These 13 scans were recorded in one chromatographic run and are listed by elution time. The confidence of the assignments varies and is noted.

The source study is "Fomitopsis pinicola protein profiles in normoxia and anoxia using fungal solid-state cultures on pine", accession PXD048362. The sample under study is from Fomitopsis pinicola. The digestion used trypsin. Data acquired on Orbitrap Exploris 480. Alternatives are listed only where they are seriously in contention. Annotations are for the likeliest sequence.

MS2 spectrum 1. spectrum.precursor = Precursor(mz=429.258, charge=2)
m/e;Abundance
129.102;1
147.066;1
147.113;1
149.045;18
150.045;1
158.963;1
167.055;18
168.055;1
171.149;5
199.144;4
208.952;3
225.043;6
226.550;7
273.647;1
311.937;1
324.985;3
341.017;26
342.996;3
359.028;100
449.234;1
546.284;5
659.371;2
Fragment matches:
147.113  y1
449.234  y4
546.284  y5
273.647  y5^2+
659.371  y6
199.144  b2
129.102  y1-H2O
171.149  a2
Possible peptides:
- VVIPSSQK (prob. 90%)
Mods: none
Molecular formula: C38H68N10O12
Observed mass: 856.501 Da

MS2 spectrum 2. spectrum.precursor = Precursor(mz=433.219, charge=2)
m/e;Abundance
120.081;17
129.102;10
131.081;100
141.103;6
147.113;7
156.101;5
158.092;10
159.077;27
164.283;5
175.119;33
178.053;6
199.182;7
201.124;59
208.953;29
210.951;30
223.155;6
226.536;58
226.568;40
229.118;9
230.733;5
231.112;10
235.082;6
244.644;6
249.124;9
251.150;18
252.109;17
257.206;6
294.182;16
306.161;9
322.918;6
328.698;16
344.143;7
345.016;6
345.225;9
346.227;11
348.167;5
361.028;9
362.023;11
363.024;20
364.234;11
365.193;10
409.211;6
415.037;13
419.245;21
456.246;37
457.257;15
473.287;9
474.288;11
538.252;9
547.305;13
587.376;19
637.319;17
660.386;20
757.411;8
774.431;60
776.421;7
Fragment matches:
147.113  y1
294.182  y2
409.211  y3
538.252  y4
637.319  y5
229.118  b2
129.102  y1-H2O
201.124  a2
120.081  imm F
Possible peptides:
- DIVEDFK (prob. 45%)
- DLVEDFK (prob. 45%)
Observed mass: 864.423 Da
Apparently also in the isolation window: SALLHNIQIMR (3+, m/z 432.58): b2 159.077, y1 175.119, y2 306.161, y3 419.245, y4 547.305, y5 660.386, y6 774.431

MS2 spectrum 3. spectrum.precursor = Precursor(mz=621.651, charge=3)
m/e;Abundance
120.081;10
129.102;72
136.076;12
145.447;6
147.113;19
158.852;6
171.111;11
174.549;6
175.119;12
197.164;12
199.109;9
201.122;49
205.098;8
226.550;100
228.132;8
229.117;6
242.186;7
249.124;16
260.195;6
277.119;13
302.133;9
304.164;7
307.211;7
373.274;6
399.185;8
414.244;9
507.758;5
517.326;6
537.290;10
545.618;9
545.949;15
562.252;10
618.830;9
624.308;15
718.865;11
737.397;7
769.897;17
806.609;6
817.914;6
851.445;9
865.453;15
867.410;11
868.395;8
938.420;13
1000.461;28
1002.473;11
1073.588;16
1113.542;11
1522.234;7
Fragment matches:
147.113  y1
260.195  y2
517.326  y5
1073.588  y10
537.290  y10^2+
618.830  y11^2+
718.865  y13^2+
817.914  y15^2+
229.117  b2
129.102  y1-H2O
242.186  y2-H2O
865.453  y16-H2O^2+
201.122  a2
302.133  TAE internal
399.185  PTAE internal
562.252  PTAEY internal
136.076  imm Y
Possible peptides:
- DLPTAEYPDKTDGVTLK (prob. 90%)
Mods: none
Molecular formula: C82H131N19O30
Observed mass: 1861.931 Da

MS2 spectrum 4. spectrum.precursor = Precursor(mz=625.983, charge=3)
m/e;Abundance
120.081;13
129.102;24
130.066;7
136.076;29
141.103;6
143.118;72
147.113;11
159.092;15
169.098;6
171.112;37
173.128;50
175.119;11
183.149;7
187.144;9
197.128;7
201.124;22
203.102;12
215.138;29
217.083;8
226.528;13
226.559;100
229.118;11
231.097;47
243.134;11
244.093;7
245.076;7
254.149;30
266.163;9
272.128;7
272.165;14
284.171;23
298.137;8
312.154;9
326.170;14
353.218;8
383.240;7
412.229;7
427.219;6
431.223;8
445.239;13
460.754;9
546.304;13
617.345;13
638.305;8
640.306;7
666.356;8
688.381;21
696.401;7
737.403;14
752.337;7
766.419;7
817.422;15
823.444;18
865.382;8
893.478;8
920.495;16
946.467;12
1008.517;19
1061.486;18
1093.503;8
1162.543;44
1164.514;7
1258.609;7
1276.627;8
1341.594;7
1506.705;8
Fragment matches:
147.113  y1
284.171  y2
383.240  y3
546.304  y4
617.345  y5
688.381  y6
817.422  y7
946.467  y8
1061.486  y9
1162.543  y10
638.305  y11^2+
171.112  b2
272.165  b3
129.102  y1-H2O
266.163  y2-H2O
1258.609  y11-NH3
254.149  b3-H2O
353.218  b4-H2O
696.401  b7-H2O
143.118  a2
136.076  imm Y
Possible peptides:
- GLTVTEITDEEAAYVHK (prob. 99%)
Mods: none
Molecular formula: C82H130N20O30
Observed mass: 1874.927 Da

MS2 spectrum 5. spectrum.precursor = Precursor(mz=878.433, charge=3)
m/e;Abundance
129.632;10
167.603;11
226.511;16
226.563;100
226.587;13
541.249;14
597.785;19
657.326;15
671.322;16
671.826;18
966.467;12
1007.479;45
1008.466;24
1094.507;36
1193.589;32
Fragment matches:
1007.479  y8
1094.507  y9
1193.589  y10
966.467  b9
541.249  b10^2+
597.785  b11^2+
671.322  b12^2+
671.826  b12^2+ isotope
Possible peptides:
- DGQALKHDTDLFVVSPYETNVER (prob. 90%)
Mods: none
Molecular formula: C115H177N31O40
Observed mass: 2632.277 Da

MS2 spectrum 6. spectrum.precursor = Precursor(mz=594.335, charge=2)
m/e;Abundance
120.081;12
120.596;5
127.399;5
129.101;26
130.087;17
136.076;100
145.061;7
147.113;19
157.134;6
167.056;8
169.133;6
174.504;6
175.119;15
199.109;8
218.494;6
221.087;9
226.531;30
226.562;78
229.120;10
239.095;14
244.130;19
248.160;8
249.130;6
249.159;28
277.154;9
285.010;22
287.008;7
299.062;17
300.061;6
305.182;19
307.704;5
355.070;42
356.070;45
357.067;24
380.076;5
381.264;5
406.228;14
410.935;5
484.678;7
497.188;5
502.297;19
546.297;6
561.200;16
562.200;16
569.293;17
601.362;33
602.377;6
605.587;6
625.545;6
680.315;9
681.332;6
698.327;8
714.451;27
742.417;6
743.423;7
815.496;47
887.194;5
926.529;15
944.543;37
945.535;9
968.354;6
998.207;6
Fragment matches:
175.119  y1
502.297  y4
601.362  y5
714.451  y6
815.496  y7
944.543  y8
145.061  b2
244.130  b3
926.529  y8-H2O
569.293  b6-H2O
Possible peptides:
- SGVETLVEVVR (prob. 99%)
Mods: none
Molecular formula: C51H90N14O18
Observed mass: 1186.655 Da

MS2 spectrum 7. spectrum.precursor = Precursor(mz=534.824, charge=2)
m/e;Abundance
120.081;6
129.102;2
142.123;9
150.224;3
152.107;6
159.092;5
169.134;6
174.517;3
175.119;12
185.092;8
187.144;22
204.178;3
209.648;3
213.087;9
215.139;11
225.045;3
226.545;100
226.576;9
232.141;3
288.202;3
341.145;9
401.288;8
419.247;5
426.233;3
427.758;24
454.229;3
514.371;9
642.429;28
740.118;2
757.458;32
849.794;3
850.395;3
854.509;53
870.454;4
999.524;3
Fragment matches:
175.119  y1
288.202  y2
401.288  y3
514.371  y4
642.429  y5
757.458  y6
854.509  y7
427.758  y7^2+
215.139  b2
419.247  y7-NH3^2+
187.144  a2
185.092  PD-CO internal
213.087  PD internal
341.145  PDQ internal
454.229  PDQI internal
Possible peptides:
- LTPDQILLR (prob. 99%)
Mods: none
Molecular formula: C48H85N13O14
Observed mass: 1067.633 Da

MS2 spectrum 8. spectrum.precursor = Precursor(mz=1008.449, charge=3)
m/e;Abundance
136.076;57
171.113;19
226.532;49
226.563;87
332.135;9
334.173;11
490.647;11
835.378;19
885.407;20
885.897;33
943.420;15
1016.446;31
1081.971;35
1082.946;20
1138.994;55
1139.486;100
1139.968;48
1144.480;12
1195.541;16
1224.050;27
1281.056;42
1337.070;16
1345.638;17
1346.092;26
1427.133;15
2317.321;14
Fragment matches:
885.407  y16^2+
1016.446  y18^2+
1081.971  y19^2+
1138.994  y20^2+
1195.541  y21^2+
1224.050  y22^2+
1281.056  y23^2+
1427.133  y25^2+
171.113  b2
334.173  b3
1337.070  y24-NH3^2+
136.076  imm Y
1139.486  y20^2+ isotope
Possible peptides:
- VAYENGINMFDTAEGYSEGESEREIGR (prob. 90%)
Mods: none
Molecular formula: C127H191N35O49S
Observed mass: 3022.325 Da

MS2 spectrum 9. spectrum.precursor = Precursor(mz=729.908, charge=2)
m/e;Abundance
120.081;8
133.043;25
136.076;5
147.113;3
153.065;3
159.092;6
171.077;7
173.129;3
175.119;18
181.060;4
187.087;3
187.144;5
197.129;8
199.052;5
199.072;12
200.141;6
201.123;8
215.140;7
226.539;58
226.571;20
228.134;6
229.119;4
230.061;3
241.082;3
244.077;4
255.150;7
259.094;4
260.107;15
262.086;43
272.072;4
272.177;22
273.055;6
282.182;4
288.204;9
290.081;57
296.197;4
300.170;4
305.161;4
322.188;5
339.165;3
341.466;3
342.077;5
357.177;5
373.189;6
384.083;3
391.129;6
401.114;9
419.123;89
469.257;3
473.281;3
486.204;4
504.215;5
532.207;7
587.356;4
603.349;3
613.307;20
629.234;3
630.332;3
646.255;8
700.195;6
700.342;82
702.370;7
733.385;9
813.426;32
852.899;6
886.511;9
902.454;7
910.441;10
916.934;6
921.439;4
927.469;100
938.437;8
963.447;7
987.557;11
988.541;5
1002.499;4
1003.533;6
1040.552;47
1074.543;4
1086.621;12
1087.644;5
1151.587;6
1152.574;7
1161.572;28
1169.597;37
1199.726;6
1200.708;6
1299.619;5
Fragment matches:
175.119  y1
473.281  y5
886.511  y10
987.557  y11
1086.621  y12
1199.726  y13
260.107  b2
373.189  b3
630.332  b6
133.043  imm C(cam)
Possible peptides:
- VC(cam)IVTGVGSLAGIGR (prob. 90%)
Mods: carbamidomethylation on C2
Molecular formula: C62H111N19O19S
Observed mass: 1457.801 Da
Apparently also in the isolation window: C(cam)EEINISGSFFR (2+, m/z 729.84): b2 290.081, y2 322.188, b3 419.123, y3 469.257, b4 532.207, y5 613.307, b5 646.255, y6 700.342, y7 813.426, y8 927.469, y9 1040.552, y10 1169.597

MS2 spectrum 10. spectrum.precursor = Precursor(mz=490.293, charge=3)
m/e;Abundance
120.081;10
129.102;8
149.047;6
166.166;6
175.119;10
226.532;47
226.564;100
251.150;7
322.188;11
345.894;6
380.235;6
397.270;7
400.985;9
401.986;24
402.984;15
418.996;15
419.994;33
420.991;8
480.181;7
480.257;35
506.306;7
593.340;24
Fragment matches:
175.119  y1
480.257  y4
593.340  y5
251.150  b2
322.188  b3
506.306  b5
120.081  imm F
Possible peptides:
- LHAIALGTVLGFTR (prob. 75%)
- LHALALGTVLGFTR (prob. 15%)
Observed mass: 1467.857 Da

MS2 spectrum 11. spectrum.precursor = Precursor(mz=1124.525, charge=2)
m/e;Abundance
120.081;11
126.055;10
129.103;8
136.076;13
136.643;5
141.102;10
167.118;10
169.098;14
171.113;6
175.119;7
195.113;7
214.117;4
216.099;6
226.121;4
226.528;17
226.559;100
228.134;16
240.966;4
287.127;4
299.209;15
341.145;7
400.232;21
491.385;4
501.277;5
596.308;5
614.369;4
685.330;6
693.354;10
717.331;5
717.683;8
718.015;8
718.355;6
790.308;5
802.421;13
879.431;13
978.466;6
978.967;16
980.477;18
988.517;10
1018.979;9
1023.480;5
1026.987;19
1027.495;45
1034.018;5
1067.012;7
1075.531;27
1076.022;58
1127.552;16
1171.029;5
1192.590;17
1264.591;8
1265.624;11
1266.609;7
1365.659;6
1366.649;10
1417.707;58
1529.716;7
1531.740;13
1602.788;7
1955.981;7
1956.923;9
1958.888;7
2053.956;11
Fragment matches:
175.119  y1
400.232  y3
501.277  y4
614.369  y5
802.421  y7
988.517  y8
1192.590  y10
1417.707  y12
1531.740  y13
1602.788  y14
341.145  b4-H2O
120.081  imm F
Possible peptides:
- GTEAGTEANPQGFWGMLTPQR (prob. 99%)
Mods: none
Molecular formula: C97H146N28O32S
Observed mass: 2247.035 Da

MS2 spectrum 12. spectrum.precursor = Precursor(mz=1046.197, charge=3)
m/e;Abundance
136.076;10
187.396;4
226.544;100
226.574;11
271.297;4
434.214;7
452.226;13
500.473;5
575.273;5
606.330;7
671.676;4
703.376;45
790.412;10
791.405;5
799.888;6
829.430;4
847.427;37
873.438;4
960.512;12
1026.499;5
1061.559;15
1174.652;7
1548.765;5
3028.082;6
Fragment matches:
606.330  y5
703.376  y6
790.412  y7
847.427  y8
960.512  y9
1061.559  y10
1174.652  y11
452.226  b5
1026.499  b10
829.430  y8-H2O
434.214  b5-H2O
799.888  b15-NH3^2+
136.076  imm Y
Possible peptides:
- GGHTVPLSNYLNAQYFAEITLGSPPQSFK (prob. 90%)
Mods: none
Molecular formula: C144H214N36O43
Observed mass: 3135.569 Da

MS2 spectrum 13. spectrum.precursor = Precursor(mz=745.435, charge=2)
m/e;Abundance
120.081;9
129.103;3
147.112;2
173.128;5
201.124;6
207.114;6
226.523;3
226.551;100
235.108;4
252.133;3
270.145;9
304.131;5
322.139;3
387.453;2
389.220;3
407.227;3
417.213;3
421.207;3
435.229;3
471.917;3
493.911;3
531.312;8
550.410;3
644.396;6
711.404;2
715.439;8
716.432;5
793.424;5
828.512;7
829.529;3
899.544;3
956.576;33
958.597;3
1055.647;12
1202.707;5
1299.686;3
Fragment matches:
147.112  y1
531.312  y5
644.396  y6
715.439  y7
828.512  y8
899.544  y9
956.576  y10
1055.647  y11
1202.707  y12
201.124  b2
435.229  b4
129.103  y1-H2O
270.145  b3-H2O
417.213  b4-H2O
173.128  a2
407.227  a4
207.114  SF-CO internal
235.108  SF internal
304.131  SSF-H2O internal
322.139  SSF internal
421.207  SSFV internal
120.081  imm F
Possible peptides:
- LSSFVGALALGDLVK (prob. 99%)
Mods: none
Molecular formula: C69H116N16O20
Observed mass: 1488.855 Da